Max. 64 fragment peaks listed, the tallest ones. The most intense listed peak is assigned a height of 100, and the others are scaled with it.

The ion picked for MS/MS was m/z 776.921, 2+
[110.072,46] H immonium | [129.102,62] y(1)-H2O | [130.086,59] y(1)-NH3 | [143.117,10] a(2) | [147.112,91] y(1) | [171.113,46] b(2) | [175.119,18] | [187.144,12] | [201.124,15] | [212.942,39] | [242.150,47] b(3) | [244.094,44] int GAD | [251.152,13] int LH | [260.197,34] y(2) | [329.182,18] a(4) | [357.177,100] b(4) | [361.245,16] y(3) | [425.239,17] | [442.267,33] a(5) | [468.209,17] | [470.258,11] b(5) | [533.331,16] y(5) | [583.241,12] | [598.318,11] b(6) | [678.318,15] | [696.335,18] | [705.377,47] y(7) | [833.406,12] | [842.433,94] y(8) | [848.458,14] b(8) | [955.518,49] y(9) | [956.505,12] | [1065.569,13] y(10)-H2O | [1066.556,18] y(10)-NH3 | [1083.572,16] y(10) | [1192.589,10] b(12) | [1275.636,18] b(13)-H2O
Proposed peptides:
  LGADIQLHGDTATIK (prob. 0.99)
PTMs: none | Monoisotopic mass: 1551.8257 Da | Explained intensity: 83% | Backbone bonds with an ion: 11 of 14 | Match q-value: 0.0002 | Observed mass: 1551.827 Da

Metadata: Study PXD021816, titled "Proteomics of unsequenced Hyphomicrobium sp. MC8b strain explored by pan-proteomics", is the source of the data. Origin (species): Hyphomicrobium sp. MC8b. Conditions of this sample: strain: MC8b; material: cells; medium: mineral minimal medium; time: exponential phase; genome: PRJEB40967. Proteins were proteolysed with trypsin. The measurements were made on Q Exactive HF.